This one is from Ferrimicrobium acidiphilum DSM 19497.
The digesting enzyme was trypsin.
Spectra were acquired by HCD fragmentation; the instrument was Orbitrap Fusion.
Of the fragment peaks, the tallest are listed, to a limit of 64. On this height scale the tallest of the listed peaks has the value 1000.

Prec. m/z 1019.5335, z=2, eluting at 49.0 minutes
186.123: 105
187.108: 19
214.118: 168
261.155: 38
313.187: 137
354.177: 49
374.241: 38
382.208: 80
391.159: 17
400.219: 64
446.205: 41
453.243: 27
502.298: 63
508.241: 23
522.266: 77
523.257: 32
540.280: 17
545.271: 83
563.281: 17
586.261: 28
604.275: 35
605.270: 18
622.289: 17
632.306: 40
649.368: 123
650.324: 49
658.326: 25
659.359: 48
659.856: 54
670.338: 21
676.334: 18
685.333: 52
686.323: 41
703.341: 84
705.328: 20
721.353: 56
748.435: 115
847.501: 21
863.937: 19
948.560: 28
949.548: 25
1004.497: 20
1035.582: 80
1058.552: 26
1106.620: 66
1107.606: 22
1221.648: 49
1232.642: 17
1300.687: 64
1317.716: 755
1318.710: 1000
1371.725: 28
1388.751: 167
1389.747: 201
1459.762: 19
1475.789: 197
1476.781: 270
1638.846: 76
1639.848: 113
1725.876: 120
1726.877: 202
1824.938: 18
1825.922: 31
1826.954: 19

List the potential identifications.
  NVVSYSAPNASTVVFQLNK - confident

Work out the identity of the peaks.
* 261.155 = y2+
* 374.241 = y3+
* 502.298 = y4+
* 649.368 = y5+
* 748.435 = y6+
* 847.501 = y7+
* 948.560 = y8+
* 1035.582 = y9+
* 1106.620 = y10+
* 1317.716 = y12+
* 659.359 = y12++
* 1388.751 = y13+
* 1475.789 = y14+
* 1638.846 = y15+
* 1725.876 = y16+
* 1824.938 = y17+
* 214.118 = b2+
* 313.187 = b3+
* 400.219 = b4+
* 563.281 = b5+
* 721.353 = b7+
* 1300.687 = y12-NH3+
* 1371.725 = y13-NH3+
* 382.208 = b4-H2O+
* 545.271 = b5-H2O+
* 632.306 = b6-H2O+
* 703.341 = b7-H2O+
* 186.123 = a2+
* 187.108 = internal-VS
* 354.177 = internal-APNA
* 659.856 = y12++ isotope
* 1318.710 = y12+ isotope
* 1389.747 = y13+ isotope
* 1476.781 = y14+ isotope
* 1639.848 = y15+ isotope
* 1726.877 = y16+ isotope

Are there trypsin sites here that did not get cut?
Zero missed sites.

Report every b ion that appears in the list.
b2, b3, b4, b5 and b7.

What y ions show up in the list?
y2, y3, y4, y5, y6, y7, y8, y9, y10, y12, y13, y14, y15, y16 and y17.